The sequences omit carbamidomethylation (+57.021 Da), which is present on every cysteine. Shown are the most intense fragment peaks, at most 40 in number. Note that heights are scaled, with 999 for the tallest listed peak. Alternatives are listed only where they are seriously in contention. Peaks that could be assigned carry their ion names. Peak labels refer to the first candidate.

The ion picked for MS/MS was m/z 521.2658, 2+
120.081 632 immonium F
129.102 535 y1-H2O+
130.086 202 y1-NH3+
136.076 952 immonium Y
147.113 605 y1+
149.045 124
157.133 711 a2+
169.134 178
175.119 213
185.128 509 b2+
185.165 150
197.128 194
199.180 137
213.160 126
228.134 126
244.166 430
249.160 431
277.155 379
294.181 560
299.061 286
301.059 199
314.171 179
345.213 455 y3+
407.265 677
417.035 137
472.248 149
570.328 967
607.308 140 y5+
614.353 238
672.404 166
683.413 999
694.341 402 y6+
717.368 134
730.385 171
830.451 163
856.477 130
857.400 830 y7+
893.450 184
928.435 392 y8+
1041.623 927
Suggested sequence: LAYSFDPTK
Confidence: 0.99
PTMs: none
Theoretical neutral mass: 1040.5179 Da
Precursor error: -0.8 ppm
Share of listed intensity explained: 42%
Backbone bonds with an ion: 6 of 8
Stretches of unproven order: F5-D6, P7-T8

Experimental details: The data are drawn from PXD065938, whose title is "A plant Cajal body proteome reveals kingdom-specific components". Species: Nicotiana benthamiana. Sample details: material: leaf nuclear fractions and isolated Cajal bodies; extract: fluorescence-activated sorted nuclei and particles, crosslink reversed; method: label-free, Orbitrap Exploris 480, top20 HCD; pooled peak list. Protease for the digest: trypsin. The peak lists were processed by MaxQuant, which moves fragments of known charge to their 1+ m/z.